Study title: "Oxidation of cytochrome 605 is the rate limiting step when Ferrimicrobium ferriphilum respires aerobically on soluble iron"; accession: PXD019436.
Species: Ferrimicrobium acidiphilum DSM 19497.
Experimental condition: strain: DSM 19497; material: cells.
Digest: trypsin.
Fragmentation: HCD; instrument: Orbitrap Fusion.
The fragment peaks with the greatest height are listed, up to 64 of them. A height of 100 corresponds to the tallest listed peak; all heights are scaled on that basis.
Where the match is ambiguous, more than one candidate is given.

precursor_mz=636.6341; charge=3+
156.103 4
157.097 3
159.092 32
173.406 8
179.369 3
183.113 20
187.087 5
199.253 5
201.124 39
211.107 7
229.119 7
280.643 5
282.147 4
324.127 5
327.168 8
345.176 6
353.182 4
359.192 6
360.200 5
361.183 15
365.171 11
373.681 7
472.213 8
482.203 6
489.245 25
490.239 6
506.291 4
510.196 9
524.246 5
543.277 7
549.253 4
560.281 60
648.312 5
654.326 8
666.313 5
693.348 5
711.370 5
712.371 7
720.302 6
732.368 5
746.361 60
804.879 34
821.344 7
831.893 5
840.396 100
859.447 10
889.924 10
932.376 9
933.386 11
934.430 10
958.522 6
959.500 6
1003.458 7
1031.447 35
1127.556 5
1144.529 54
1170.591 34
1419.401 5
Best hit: EVADGEHPDVLWAQGER
Match confidence: 99%
Modifications: none
Theoretical neutral mass: 1906.8810 Da
Precursor mass error: -0.3 ppm
Bonds covered: 12 of 16
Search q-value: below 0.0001
Species: Ferrimicrobium acidiphilum
Order not shown by the fragments: D4-G5, P8-D9, G15-R17
Peak assignments: 159.09 immonium W, 201.12 a(2), 211.11 b(2)-H2O, 229.12 b(2), 280.64 y(5)^2, 282.15 b(3)-H2O, 361.18 y(3), 365.17 y(6)-NH3^2, 373.68 y(6)^2, 472.21 b(5), 489.25 y(4), 560.28 y(5), 654.33 y(11)^2, 720.30 b(7)-H2O, 746.36 y(6), 804.88 y(14)^2, 831.89 y(15)-NH3^2, 840.40 y(15)^2, 859.45 y(7), 889.92 y(16)^2, 932.38 b(9)-H2O, 958.52 y(8), 1031.45 b(10)-H2O, 1144.53 b(11)-H2O, 1170.59 y(10)